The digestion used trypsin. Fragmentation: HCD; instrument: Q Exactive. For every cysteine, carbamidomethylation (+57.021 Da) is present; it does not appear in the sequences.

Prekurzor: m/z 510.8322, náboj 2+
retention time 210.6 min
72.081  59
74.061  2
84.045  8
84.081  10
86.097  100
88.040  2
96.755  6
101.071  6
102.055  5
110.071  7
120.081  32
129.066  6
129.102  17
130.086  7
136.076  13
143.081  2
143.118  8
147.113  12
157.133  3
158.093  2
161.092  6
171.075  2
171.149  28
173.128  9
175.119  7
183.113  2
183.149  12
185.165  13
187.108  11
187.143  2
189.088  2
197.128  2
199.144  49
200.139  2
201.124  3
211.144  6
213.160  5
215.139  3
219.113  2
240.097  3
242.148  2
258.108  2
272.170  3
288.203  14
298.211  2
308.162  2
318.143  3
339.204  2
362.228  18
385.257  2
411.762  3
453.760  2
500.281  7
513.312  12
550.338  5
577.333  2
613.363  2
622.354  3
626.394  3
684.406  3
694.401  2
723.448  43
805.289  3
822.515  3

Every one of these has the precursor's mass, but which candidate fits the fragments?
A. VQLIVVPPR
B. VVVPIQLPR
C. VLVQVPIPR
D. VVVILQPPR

Which one? B, VVVPIQLPR. Matched b and y ions per candidate: 2 for A, 11 for B, 4 for C and 8 for D.

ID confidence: very strong
Annotated peaks: 72.081 immonium V | 84.045 immonium Q-NH3 | 86.097 immonium L/I | 101.071 immonium Q | 158.093 y(1)-NH3+ | 171.149 a(2)+ | 175.119 y(1)+ | 183.149 internal-PI-CO | 197.128 internal-VP | 199.144 b(2)+ | 211.144 internal-PI | 242.148 internal-IQ | 272.170 y(2)+ | 298.211 b(3)+ | 339.204 internal-PIQ | 362.228 y(6)++ | 385.257 y(3)+ | 411.762 y(7)++ | 513.312 y(4)+ | 626.394 y(5)+ | 723.448 y(6)+ | 822.515 y(7)+